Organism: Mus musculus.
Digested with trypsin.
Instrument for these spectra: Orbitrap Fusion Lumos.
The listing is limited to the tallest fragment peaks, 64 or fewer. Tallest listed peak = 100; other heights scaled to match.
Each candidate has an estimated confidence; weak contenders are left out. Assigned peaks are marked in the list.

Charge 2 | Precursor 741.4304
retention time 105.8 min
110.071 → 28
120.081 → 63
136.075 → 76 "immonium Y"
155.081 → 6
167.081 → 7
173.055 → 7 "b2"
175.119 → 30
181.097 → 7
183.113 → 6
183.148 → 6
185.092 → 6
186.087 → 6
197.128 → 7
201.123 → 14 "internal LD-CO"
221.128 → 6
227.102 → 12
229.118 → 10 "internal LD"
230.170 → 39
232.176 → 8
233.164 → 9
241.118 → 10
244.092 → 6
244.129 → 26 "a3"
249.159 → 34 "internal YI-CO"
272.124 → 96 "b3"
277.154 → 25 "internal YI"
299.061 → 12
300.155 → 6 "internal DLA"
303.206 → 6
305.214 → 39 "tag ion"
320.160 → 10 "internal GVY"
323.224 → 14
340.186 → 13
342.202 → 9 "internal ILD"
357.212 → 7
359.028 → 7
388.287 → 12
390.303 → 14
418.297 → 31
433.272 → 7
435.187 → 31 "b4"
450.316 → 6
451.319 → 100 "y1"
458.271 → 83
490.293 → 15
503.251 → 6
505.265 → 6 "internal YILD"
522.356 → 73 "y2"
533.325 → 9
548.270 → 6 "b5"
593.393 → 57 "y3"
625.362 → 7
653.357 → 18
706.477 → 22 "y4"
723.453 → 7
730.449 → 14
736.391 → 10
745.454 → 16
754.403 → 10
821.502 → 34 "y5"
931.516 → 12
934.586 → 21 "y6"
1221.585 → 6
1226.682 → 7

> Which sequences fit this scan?
DGVYILDLAAK(tmtpro) [near certain, 99%]

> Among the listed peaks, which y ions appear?
y1, y2, y3, y4, y5 and y6.

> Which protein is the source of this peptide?
ATP-citrate synthase (Acly, Q91V92), residues 210 to 220.

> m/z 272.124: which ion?
At m/z 272.124: b3, corresponding to the first 3 residues (DGV), charge 1+.